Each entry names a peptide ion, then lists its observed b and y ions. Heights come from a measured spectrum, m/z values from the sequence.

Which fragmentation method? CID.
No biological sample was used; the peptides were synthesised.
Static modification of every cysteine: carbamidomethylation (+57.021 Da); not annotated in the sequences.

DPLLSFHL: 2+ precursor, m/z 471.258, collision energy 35
213.087 8 b2
269.161 7 y2
308.676 4 y5++
326.171 56 b3
365.218 9 y6++
405.711 14 b7++
413.745 17 y7++
416.229 13 y3
439.255 46 b4
503.261 100 y4
526.287 10 b5
616.345 66 y5
729.429 21 y6
810.414 5 b7

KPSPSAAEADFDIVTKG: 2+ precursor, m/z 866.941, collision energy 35
305.182 16 y3
313.187 2 b3
384.698 1 b8++
404.250 10 y4
410.240 3 b4
477.730 1 b10++
497.272 2 b5
517.334 27 y5
551.264 3 b11++
568.309 5 b6
608.778 16 b12++
618.809 1 y12++
632.361 5 y6
639.346 8 b7
662.325 2 y13++
665.320 12 b13++
710.851 16 y14++
714.854 7 b14++
754.367 19 y15++
765.378 21 b15++
768.389 18 b8
779.430 38 y7
802.894 30 y16++
829.425 24 b16++
839.426 17 b9
894.457 6 y8
954.453 43 b10
965.494 16 y9
1094.536 9 y10
1101.521 8 b11
1165.573 10 y11
1216.548 63 b12
1236.611 5 y12
1323.643 3 y13
1329.632 52 b13
1420.695 28 y14
1428.701 100 b14
1507.728 22 y15
1529.748 37 b15
1604.780 5 y16

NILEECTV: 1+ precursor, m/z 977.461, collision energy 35
341.218 8 b3
379.165 8 y3
470.261 18 b4
508.207 15 y4
599.304 60 b5
637.250 18 y5
750.334 57 y6
759.334 62 b6
860.382 100 b7
863.418 5 y7

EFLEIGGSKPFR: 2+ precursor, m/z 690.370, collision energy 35
277.118 8 b2
374.709 3 y7++
390.202 8 b3
419.240 27 y3
431.251 13 y8++
495.772 10 y9++
519.245 16 b4
547.335 9 y4
552.314 29 y10++
625.848 18 y11++
632.329 6 b5
634.367 8 y5
746.372 2 b7
748.410 100 y7
833.404 3 b8
861.494 52 y8
961.499 3 b9
990.537 23 y9
1103.621 10 y10
1205.620 2 b11

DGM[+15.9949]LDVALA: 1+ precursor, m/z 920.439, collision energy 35
548.202 2 b5
601.356 3 y6
647.271 14 b6
718.308 35 b7
748.391 1 y7
831.392 100 b8